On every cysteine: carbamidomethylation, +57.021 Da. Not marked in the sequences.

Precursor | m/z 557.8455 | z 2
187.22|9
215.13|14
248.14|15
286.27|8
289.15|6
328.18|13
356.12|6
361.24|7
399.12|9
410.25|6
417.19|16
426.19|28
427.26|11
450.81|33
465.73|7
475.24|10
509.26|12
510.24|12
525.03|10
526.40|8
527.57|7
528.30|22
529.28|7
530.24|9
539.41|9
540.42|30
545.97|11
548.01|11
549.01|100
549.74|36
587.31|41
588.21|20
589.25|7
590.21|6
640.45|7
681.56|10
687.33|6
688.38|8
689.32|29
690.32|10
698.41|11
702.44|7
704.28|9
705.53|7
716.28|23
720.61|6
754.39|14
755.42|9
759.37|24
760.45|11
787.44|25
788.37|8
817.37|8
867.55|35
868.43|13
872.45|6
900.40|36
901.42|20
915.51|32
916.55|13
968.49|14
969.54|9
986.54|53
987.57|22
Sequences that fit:
1) KAGVGDILITK (high)
Modifications: none
Formula: C50H91N13O15
Explained intensity: 50%
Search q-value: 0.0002
Protein: 6-phosphogluconate dehydrogenase, decarboxylating (KP509_25G061600, A0A8T2RTT1)
Location: 311-321
Species: Ceratopteris richardii
Precursor neutral mass: 1113.676 Da
Order taken from the database: G3-V4
Fragment ions: y(2) = 248.14, a(4) = 328.18, b(4) = 356.12, y(3) = 361.24, b(6)-H2O = 510.24, b(6) = 528.30, b(6) M+1 = 529.28, precursor-H2O++ = 549.01, precursor-NH3++ = 549.74, y(5) = 587.31, y(5) M+1 = 588.21, y(6) = 702.44, b(8) = 754.39, b(8) M+1 = 755.42, y(7) = 759.37, y(7) M+1 = 760.45, b(9) = 867.55, b(9) M+1 = 868.43, y(9) = 915.51, y(9) M+1 = 916.55, b(10) = 968.49, y(10) = 986.54, y(10) M+1 = 987.57

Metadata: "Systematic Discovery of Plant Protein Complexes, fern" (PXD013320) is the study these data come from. Sample from Ceratopteris richardii. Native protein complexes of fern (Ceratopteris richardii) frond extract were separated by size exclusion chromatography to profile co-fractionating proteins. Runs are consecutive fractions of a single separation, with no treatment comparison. Conditions of this sample: run type: fraction series; material: frond extract; extract: native extract, size exclusion chromatography. The sample was digested using trypsin. Source instrument: Orbitrap Fusion. MS2 resolution: low (0.5 m/z tolerance).